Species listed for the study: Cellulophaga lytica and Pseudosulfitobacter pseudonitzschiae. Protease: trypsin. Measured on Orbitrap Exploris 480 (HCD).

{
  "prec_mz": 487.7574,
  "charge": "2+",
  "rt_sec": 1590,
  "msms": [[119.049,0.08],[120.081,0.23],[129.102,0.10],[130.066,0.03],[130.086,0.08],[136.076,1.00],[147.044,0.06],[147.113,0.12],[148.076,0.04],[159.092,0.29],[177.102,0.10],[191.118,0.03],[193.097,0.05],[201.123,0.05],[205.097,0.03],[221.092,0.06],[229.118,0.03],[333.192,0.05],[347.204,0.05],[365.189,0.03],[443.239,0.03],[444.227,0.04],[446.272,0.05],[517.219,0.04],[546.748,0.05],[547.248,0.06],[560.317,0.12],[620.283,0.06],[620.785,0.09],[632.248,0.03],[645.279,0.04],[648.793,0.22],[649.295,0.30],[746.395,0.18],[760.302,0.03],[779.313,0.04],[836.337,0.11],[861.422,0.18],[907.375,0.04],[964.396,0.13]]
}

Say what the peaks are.
- y3 +TAR, 347.204
- y4 +V, 446.272
- y5 +N, 560.317
- y6 +W, 746.395
- y7 +D, 861.422
- b2 +ID, 229.118
- y6-17^2, 365.189
- a2, 201.123
- imm. W, 159.092

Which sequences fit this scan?
IDWNVTAR (firm, 99%)

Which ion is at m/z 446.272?
m/z 446.272 is identified as y4, representing the last 4 residues (VTAR), charge 1+.

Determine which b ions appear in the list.
b2.

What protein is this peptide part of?
VWFA domain-containing protein (Celly_1140, F0RFM0, Cellulophaga lytica), residues 55 to 62.